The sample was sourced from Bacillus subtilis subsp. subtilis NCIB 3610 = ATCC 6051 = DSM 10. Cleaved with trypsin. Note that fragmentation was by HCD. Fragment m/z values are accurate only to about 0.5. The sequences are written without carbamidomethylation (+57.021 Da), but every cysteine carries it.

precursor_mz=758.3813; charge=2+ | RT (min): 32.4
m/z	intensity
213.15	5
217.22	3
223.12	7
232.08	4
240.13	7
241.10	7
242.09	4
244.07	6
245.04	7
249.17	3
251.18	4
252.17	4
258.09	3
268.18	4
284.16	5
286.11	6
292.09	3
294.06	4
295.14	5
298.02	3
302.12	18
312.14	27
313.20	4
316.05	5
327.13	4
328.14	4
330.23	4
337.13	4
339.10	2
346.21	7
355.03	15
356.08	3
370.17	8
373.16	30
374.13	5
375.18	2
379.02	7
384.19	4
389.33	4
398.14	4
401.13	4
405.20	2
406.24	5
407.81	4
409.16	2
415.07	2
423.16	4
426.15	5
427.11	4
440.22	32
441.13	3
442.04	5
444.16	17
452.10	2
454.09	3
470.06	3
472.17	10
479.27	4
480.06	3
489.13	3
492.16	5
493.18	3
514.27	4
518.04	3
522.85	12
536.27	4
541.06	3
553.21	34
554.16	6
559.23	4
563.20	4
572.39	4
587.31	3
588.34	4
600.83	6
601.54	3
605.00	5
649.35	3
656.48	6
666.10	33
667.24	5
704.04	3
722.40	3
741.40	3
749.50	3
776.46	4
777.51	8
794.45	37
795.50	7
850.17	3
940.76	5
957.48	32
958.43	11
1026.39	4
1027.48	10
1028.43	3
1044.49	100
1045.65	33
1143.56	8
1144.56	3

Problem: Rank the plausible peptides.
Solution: ADEGVSYQLLQHR
Match confidence: firm, 99%
Next best: none

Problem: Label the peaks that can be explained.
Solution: 295.14 is y2-NH3 | 298.02 is b3-H2O | 312.14 is y2 | 316.05 is b3 | 355.03 is b4-H2O | 356.08 is b4-H2O+i | 373.16 is b4 | 374.13 is b4+i | 423.16 is y3-NH3 | 440.22 is y3 | 441.13 is y3+i | 444.16 is a5 | 454.09 is b5-H2O | 472.17 is b5 | 522.85 is y8(2+) | 536.27 is y4-NH3 | 553.21 is y4 | 554.16 is y4+i | 559.23 is b6 | 649.35 is y5-NH3 | 794.45 is y6 | 795.50 is y6+i | 957.48 is y7 | 958.43 is y7+i | 1027.48 is y8-NH3 | 1028.43 is y8-NH3+i | 1044.49 is y8 | 1045.65 is y8+i | 1143.56 is y9 | 1144.56 is y9+i

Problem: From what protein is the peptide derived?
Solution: Chromosome-anchoring protein RacA (racA, P45870), residues 122 to 134.

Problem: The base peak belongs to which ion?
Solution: The annotation at m/z 1044.49 is y8, which stands for the last 8 residues (SYQLLQHR), charge 1+.

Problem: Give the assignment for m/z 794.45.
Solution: mz=794.45; ion=y6; description=the last 6 residues (QLLQHR), charge 1+

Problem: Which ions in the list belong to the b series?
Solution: b3, b4, b5 and b6.